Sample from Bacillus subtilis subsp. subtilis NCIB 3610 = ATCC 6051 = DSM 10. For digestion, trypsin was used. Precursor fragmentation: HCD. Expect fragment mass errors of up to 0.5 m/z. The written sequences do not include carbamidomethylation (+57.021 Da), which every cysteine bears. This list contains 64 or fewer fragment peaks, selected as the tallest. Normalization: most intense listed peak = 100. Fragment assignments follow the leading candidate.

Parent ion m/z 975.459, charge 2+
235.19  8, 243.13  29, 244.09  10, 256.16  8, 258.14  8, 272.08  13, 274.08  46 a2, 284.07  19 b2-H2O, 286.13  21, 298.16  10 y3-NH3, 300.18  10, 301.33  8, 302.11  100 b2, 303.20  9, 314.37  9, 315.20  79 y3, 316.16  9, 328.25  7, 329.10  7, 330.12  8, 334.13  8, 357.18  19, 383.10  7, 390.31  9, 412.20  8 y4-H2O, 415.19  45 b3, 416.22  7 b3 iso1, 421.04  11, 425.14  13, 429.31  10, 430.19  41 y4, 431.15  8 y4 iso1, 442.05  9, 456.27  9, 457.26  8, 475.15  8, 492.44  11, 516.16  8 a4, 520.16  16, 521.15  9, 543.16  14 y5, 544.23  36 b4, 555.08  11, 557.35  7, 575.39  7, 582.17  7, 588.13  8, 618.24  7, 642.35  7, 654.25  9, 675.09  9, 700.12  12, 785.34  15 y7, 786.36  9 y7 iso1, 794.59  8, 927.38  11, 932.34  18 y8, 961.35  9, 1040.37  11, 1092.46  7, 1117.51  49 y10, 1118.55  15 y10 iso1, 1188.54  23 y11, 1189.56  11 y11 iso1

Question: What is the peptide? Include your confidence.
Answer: DWLEMSAGQFNQIDPAK, probability 99%

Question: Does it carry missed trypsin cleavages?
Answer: Zero missed sites.

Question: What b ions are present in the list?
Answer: b2, b3 and b4.

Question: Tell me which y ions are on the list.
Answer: y3, y4, y5, y7, y8, y10 and y11.

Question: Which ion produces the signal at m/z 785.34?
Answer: m/z 785.34 is identified as y7, representing the last 7 residues (NQIDPAK), charge 1+.